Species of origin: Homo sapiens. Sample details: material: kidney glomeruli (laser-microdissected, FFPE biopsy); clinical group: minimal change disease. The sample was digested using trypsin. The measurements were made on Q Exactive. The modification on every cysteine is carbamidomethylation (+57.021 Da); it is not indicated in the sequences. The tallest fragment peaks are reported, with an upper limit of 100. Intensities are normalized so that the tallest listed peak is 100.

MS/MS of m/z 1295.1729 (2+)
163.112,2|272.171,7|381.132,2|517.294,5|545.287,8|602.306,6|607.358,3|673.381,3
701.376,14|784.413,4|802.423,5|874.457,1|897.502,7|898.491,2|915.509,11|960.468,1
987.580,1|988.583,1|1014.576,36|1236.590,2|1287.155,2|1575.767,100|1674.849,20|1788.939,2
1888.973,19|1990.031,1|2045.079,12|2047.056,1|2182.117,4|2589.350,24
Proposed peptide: FFLHGVTLVPIEEFSPEFVEPR
Confidence: 0.90
Elemental formula: C125H181N27O33; Theoretical neutral mass: 2588.3315 Da; Error: -0.1 ppm; Matched intensity: 90%; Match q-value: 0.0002; Protein's organism: Homo sapiens; Precursor neutral mass: 2588.331 Da
Assigned peaks: 272.171 -> y2+, 517.294 -> a4+, 545.287 -> b4+, 602.306 -> b5+, 673.381 -> a6+, 701.376 -> b6+, 784.413 -> b7-H2O+, 802.423 -> b7+, 897.502 -> b8-H2O+, 915.509 -> b8+, 1014.576 -> b9+, 1236.590 -> y10+, 1575.767 -> y13+, 1674.849 -> y14+, 1888.973 -> y16+, 2182.117 -> y19+, 2589.350 -> p+